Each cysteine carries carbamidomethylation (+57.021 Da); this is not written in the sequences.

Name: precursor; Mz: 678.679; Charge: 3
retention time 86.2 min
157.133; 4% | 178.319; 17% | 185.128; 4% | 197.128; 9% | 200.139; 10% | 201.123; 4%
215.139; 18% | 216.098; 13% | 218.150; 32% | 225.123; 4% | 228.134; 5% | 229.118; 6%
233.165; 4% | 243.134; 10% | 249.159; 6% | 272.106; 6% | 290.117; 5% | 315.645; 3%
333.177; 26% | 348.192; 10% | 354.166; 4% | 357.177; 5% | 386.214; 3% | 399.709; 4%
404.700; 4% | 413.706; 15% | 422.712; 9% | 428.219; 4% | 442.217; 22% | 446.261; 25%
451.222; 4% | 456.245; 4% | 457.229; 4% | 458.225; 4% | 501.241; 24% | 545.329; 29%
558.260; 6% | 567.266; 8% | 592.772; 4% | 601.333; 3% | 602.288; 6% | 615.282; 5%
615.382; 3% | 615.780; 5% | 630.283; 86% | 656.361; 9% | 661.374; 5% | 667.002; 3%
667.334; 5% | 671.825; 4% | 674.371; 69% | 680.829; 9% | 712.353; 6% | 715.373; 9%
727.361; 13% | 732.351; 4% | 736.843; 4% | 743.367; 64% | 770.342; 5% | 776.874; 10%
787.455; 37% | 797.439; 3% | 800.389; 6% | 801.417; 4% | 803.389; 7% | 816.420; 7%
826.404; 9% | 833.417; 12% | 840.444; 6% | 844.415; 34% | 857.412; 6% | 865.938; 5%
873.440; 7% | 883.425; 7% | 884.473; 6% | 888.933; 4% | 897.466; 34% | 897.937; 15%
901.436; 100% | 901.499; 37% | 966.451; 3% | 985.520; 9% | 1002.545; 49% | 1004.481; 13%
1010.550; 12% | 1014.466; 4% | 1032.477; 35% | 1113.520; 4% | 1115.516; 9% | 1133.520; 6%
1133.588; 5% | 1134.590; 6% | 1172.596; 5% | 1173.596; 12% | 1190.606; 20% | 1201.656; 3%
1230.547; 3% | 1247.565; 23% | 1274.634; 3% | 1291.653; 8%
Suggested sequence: RQTDELTGMTNIEVLDAK
Estimated probability: 99%
Not ruled out: none found
Mods: none; Elemental formula: C84H144N24O32S; Explained intensity: 80%; Bonds covered: 14 of 17; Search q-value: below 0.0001; Observed mass: 2033.015 Da; Residues the ladder does not order: R1-T3, A17-K18
Marked peaks: 218.150 = y_2, 333.177 = y_3, 446.261 = y_4, 545.329 = y_5, 674.371 = y_6, 787.455 = y_7, 901.499 = y_8, 1002.545 = y_9, 1133.588 = y_10, 1190.606 = y_11, 1291.653 = y_12, 386.214 = b_3, 501.241 = b_4, 630.283 = b_5, 315.645 = b_5++, 743.367 = b_6, 844.415 = b_7, 422.712 = b_7++, 901.436 = b_8, 451.222 = b_8++, 1032.477 = b_9, 1133.520 = b_10, 567.266 = b_10++, 1247.565 = b_11, 680.829 = b_12++, 200.139 = y_2-H2O, 201.123 = y_2-NH3, 656.361 = y_6-H2O, 884.473 = y_8-NH3, 985.520 = y_9-NH3, 1172.596 = y_11-H2O, 1274.634 = y_12-NH3, 826.404 = b_7-H2O, 413.706 = b_7-H2O++, 883.425 = b_8-H2O, 442.217 = b_8-H2O++, 1014.466 = b_9-H2O, 1115.516 = b_10-H2O, 558.260 = b_10-H2O++, 1230.547 = b_11-NH3, 615.282 = b_11-H2O++, 615.780 = b_11-NH3++, 671.825 = b_12-H2O++, 736.843 = b_13-NH3++, 602.288 = a_5, 715.373 = a_6, 816.420 = a_7, 873.440 = a_8, 1004.481 = a_9, 197.128 = int. LT-H2O, 215.139 = int. LT, 216.098 = int. TN, 225.123 = int. EL-H2O, 228.134 = int. NI, 229.118 = int. EV, 243.134 = int. EL, 272.106 = int. TGM-H2O, 290.117 = int. TGM, 357.177 = int. NIE, 456.245 = int. NIEV, 457.229 = int. EVLD, 458.225 = int. TNIE, 1134.590 = y_10 13C

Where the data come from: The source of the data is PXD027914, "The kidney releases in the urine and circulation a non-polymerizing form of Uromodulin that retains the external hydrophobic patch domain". Sample details: organism: Homo sapiens; method: Orbitrap Fusion Lumos, trypsin digest, EThcD. Peptides were produced with trypsin as the protease. The data were collected using HCD fragmentation.